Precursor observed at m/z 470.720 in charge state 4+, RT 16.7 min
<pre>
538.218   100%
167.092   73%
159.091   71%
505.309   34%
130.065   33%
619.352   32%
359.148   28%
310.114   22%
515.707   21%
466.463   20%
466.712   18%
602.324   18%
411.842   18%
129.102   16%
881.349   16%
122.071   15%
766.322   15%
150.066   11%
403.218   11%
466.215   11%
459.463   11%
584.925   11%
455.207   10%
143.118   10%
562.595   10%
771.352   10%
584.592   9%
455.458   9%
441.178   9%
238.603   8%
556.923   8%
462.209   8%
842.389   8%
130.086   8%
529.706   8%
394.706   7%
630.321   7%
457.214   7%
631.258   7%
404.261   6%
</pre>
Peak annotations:
404.26,y3
505.31,y4
619.35,y5
403.22,y6++
562.60,y14+++
310.11,b2
538.22,b9++
359.15,b9+++
631.26,b10++
129.10,y1-H2O
130.09,y1-NH3
602.32,y5-NH3
394.71,y6-NH3++
529.71,b9-NH3++
167.09,a1
466.22,precursor-H2O++++
466.46,precursor-NH3++++
457.21,internal DRQG
159.09,immonium W
466.71,precursor-NH3++++ isotope
Peptide matches: {"[Carbamidomethyl]-HDGHDRQGDWNTRTK": "15%", "H[Carbamidomethyl]DGHDRQGDWNTRTK": "15%"}

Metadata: Taxonomy: Trichoplusia ni. Complexes overexpressed in High Five cells, purified by HisTrap and size-exclusion chromatography; in-solution urea denaturation, DTT/IAA, digestion with trypsin, LysC or AspN (semi-specific N-terminal search); Orbitrap Exploris 480. Sample details: strain: High Five cells; material: purified recombinant human UBR4/KCMF1/CALM1 complex with copurified insect proteins; extract: HisTrap affinity and size-exclusion purification. The peptides result from digestion with trypsin. For these measurements the instrument was Orbitrap Exploris 480 and fragmentation was done by HCD.